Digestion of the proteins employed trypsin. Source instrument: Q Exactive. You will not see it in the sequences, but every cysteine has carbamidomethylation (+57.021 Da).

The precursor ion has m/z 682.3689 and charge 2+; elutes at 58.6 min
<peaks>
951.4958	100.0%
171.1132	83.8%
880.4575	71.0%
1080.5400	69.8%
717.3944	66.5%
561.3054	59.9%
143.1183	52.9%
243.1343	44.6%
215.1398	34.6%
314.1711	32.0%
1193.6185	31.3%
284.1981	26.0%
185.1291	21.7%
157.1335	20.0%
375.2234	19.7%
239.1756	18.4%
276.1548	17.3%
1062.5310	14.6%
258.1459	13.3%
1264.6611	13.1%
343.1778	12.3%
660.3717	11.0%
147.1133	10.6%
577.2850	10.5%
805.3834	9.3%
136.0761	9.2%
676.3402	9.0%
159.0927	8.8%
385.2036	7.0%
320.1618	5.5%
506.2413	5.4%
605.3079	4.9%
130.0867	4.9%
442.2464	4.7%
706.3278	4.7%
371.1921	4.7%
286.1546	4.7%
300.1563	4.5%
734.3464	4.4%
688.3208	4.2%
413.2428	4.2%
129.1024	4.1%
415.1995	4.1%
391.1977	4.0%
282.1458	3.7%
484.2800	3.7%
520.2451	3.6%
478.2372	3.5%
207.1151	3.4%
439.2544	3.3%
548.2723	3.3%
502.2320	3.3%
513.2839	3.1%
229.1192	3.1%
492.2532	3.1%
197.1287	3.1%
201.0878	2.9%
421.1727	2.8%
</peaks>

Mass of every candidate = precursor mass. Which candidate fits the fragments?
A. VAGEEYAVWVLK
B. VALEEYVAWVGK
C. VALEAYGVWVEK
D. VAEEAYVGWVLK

Choice C (VALEAYGVWVEK).

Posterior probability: 99%
Peaks accounted for: 147.1133 (y1) | 276.1548 (y2) | 375.2234 (y3) | 561.3054 (y4) | 660.3717 (y5) | 717.3944 (y6) | 880.4575 (y7) | 951.4958 (y8) | 1080.5400 (y9) | 1193.6185 (y10) | 1264.6611 (y11) | 171.1132 (b2) | 284.1981 (b3) | 413.2428 (b4) | 484.2800 (b5) | 129.1024 (y1-H2O) | 130.0867 (y1-NH3) | 258.1459 (y2-H2O) | 1062.5310 (y9-H2O) | 143.1183 (a2) | 157.1335 (int. AL-CO) | 185.1291 (int. AL) | 201.0878 (int. EA) | 215.1398 (int. LE-CO) | 229.1192 (int. VE) | 243.1343 (int. LE) | 286.1546 (int. VW) | 314.1711 (int. ALE) | 320.1618 (int. YGV) | 343.1778 (int. GVW) | 391.1977 (int. AYGV) | 415.1995 (int. WVE) | 421.1727 (int. EAYG) | 442.2464 (int. GVWV) | 506.2413 (int. YGVW) | 136.0761 (imm Y) | 159.0927 (imm W)